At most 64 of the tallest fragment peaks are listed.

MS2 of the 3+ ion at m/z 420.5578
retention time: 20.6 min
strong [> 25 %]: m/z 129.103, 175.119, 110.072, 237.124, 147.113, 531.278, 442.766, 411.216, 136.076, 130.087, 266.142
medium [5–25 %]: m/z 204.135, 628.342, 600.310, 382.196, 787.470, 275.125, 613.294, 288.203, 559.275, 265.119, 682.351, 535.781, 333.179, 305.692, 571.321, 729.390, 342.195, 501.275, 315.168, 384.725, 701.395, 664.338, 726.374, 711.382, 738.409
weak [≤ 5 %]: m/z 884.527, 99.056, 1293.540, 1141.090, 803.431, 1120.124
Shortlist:
  VIRSDGTPTEGK 0.99
Chemical formula: C52H90N16O20 | Explained intensity: 41% | Protein: THO complex subunit 5 homolog (Thoc5, Q8BKT7) | Precursor neutral mass: 1258.652 Da | Residues the ladder does not order: V1-D5, P8-T9
Peak assignments:
- y1-H2O+, 129.103
- y1-NH3+, 130.087
- y1+, 147.113
- y2+, 204.135
- y5++, 266.142
- y3-H2O+, 315.168
- y3+, 333.179
- y5+, 531.278
- b5+, 571.321
- b6+, 628.342
- a7+, 701.395
- b7-H2O+, 711.382
- b7+, 729.390

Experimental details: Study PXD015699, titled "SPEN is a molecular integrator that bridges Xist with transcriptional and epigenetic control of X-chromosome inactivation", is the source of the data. This one is from Mus musculus. Sample conditions: material: nuclear extract; extract: GFP-trap immunoprecipitate. Enzymatic digestion was performed using trypsin. Fragment spectra were generated by HCD and measured on Q Exactive HF-X.